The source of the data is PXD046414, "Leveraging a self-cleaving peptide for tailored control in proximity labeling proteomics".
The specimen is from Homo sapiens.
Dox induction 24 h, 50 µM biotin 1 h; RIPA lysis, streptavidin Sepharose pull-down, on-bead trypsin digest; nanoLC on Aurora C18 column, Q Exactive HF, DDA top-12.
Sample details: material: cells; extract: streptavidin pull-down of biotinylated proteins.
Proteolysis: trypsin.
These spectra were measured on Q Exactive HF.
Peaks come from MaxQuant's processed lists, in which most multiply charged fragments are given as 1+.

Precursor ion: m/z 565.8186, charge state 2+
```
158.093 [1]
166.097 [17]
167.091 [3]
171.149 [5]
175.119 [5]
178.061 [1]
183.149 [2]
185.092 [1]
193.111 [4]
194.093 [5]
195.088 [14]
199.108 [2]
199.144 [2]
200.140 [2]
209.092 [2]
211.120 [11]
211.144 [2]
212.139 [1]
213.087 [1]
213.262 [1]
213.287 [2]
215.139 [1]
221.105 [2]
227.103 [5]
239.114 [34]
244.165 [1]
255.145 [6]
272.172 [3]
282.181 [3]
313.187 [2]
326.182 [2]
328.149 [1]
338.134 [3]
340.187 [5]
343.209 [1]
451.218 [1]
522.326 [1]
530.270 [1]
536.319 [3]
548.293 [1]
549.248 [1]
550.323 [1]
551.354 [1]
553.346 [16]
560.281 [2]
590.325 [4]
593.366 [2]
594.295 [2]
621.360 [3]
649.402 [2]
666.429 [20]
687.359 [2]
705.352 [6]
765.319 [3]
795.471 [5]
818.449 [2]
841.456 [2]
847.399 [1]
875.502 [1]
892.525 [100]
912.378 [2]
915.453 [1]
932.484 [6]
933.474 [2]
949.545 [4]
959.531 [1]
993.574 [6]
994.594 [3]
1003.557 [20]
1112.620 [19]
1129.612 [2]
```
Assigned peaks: 158.093 = y1-17, 175.119 = y1, 183.149 = internal LP-28, 199.108 = internal TP, 209.092 = internal PE-18, 211.120 = a2, 211.144 = internal LP, 221.105 = b2-18, 227.103 = internal PE, 239.114 = b2, 255.145 = y2-17, 272.172 = y2, 282.181 = internal PLA, 326.182 = y3-17, 328.149 = internal TPE, 340.187 = internal PEL, 343.209 = y3, 536.319 = y5-17, 550.323 = internal PELPL, 553.346 = y5, 560.281 = b5-18, 621.360 = internal PELPLA, 649.402 = y6-17, 666.429 = y6, 795.471 = y7, 841.456 = b8-18, 875.502 = y8-17, 892.525 = y8, 993.574 = y9
Best hit: HTPELPLAPR (confidence 99%)
PTMs: none; Chemical formula: C51H83N15O14; Monoisotopic mass: 1129.6244 Da; Precursor mass error: -1.5 ppm; Intensity explained: 62%; Cleavages seen: 8 of 9; From protein: Nuclear receptor corepressor 2 (NCOR2, Q9Y618); Taxon: Homo sapiens; Observed mass: 1129.623 Da; Residues the ladder does not order: P6-L7